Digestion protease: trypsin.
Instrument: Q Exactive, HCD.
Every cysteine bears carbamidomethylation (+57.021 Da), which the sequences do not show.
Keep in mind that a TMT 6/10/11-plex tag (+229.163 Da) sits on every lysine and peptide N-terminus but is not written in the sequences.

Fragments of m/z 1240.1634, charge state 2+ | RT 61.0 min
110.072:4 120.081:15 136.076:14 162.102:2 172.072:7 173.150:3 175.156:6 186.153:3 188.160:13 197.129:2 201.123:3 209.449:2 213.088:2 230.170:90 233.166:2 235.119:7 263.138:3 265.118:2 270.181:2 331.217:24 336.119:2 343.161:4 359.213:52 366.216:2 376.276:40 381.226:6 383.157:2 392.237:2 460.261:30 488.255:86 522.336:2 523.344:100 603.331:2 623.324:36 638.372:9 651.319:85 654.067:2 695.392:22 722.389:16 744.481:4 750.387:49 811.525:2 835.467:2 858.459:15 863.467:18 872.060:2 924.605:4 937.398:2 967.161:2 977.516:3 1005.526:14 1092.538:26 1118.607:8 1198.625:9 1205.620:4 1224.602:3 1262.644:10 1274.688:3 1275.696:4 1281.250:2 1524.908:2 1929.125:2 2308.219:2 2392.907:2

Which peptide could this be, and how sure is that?
#1 EEYVLNDIGVIFYGDFK - 99%

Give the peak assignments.
imm F	120.081
imm Y	136.076
tag ion	230.170
YV internal	263.138
IGV internal	270.181
a1	331.217
YGD internal	336.119
LND internal	343.161
b1	359.213
y1	376.276
a2	460.261
b2	488.255
y2	523.344
a3	623.324
y3	638.372
b3	651.319
y4	695.392
a4	722.389
b4	750.387
y5	858.459
b5	863.467
b6	977.516
y6	1005.526
b7	1092.538
y7	1118.607
b8	1205.620
b9	1262.644
y9	1274.688
y9 isotope	1275.696

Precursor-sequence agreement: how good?
Theory gives m/z 1240.1617; the error is then +1.4 ppm.